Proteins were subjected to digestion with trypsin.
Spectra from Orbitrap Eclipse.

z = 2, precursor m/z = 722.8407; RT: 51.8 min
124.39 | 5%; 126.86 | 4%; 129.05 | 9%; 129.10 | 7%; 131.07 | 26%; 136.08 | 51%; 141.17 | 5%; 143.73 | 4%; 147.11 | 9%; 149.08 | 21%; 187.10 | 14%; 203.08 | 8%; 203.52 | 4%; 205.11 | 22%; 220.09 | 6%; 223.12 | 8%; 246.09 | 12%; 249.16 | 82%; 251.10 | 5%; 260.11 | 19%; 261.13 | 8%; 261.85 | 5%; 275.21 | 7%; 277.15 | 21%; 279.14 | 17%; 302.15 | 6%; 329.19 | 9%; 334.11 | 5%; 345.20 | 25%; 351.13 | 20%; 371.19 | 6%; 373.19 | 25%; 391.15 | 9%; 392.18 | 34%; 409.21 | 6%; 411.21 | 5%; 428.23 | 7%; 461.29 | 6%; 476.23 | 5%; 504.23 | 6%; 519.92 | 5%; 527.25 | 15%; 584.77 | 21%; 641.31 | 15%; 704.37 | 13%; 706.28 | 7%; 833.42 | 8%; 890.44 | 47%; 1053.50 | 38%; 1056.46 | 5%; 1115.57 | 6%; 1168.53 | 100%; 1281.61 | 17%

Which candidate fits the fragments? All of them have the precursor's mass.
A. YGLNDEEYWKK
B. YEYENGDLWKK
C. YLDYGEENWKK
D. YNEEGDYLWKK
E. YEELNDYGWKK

Candidate C, YLDYGEENWKK.

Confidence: 99%
Assignments: [(1168.53, "y9"), (249.16, "a2"), (136.08, "immonium Y"), (890.44, "y7"), (1053.50, "y8"), (392.18, "b3"), (277.15, "b2"), (584.77, "y9^2+"), (1281.61, "y10"), (641.31, "y10^2+"), (527.25, "y8^2+"), (704.37, "y5"), (147.11, "y1"), (833.42, "y6"), (129.10, "y1-H2O"), (275.21, "y2"), (461.29, "y3")]